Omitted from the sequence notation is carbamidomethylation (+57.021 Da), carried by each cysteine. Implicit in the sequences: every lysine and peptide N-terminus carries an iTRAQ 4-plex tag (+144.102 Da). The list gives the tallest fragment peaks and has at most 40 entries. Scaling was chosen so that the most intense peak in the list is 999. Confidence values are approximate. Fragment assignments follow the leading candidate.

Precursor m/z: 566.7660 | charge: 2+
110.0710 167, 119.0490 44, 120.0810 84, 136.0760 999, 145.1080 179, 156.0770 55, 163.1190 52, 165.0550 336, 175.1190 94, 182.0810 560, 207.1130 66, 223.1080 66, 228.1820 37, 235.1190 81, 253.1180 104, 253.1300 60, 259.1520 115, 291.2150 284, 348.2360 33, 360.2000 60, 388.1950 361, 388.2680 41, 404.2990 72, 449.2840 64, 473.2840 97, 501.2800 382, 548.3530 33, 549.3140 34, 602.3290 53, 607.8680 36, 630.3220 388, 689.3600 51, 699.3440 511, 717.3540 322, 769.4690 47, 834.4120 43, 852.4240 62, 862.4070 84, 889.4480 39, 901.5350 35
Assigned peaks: {"y1": 182.0810, "y2": 253.1180, "b1": 259.1520, "b2": 388.1950, "b3": 501.2800, "b4": 630.3220, "b5": 717.3540, "b5-H2O": 699.3440, "b6-H2O": 862.4070, "a2": 360.2000, "a3": 473.2840, "a4": 602.3290, "a5": 689.3600, "immonium Y": 136.0760, "intact tag": 145.1080}
Best hit: NELESYAY
ID confidence: confident
Modifications: only the fixed ones
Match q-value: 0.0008
Protein match: Endoplasmic reticulum chaperone BiP (Hspa5, P20029)
Organism: Mus musculus
Precursor neutral mass: 1131.517 Da
Residues whose order the peaks leave open: none

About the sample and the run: Species of origin: Mus musculus. Sample conditions: material: sperm; itraq mix: Cmtm4 knockout and wild type. Proteins were cut into peptides with trypsin. Spectrometer: Q Exactive.